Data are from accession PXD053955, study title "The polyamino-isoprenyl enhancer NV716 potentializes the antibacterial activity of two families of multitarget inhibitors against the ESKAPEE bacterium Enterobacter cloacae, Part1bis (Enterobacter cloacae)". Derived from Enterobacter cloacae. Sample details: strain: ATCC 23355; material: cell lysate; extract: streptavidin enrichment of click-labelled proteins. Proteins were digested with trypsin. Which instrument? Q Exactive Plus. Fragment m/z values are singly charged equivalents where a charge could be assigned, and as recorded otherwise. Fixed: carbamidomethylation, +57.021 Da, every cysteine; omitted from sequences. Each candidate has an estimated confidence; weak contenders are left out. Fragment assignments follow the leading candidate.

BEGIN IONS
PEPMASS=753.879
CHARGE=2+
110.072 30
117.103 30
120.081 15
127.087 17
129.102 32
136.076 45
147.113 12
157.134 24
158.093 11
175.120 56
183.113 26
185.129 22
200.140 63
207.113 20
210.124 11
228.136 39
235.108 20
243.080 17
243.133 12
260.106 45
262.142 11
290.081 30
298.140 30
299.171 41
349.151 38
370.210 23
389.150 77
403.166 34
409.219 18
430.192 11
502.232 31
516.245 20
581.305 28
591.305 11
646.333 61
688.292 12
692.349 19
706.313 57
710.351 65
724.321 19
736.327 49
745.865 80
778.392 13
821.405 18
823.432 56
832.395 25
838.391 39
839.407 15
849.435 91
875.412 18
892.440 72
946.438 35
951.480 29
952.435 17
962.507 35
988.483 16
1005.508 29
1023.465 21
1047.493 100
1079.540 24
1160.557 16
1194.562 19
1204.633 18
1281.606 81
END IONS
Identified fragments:
- y(1) +K, 147.113
- y(2) +D, 262.142
- y(5) +SAK(carb), 591.305
- y(6) +T, 692.349
- y(7) +E, 821.405
- y(8) +A, 892.440
- y(9) +I, 1005.508
- b(2) +VC, 260.106
- b(3) +E, 389.150
- b(4) +L, 502.232
- y(1)-H2O, 129.102
- y(8)-NH3, 875.412
- y(9)-NH3, 988.483
Ranked matches:
1. VCELIAETSAK(carb)DK [fairly high]
Modifications: carbamylation on K11 | Precursor neutral mass: 1505.743 Da